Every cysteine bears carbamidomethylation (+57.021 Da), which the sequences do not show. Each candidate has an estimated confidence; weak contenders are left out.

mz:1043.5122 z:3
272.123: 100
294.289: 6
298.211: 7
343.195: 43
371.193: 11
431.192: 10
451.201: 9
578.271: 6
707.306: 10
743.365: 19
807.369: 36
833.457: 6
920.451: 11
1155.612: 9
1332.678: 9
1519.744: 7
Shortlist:
* VGDVPAFDFEPKDHLELGELLGAIDM(+15.99)ER (60%)
Explained peaks:
* 272.12 = b3
* 343.20 = a4
* 371.19 = b4
* 431.19 = internal-PAFD
* 451.20 = y3
* 707.31 = internal-PAFDFE
* 743.37 = y7-64
* 807.37 = y7
* 920.45 = y8
* 1332.68 = y12

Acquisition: The sample was obtained from Microbacterium sp. Experimental condition: strain: HG3. Proteins were cut into peptides with trypsin. The mass spectrometer used for acquisition was Q Exactive HF.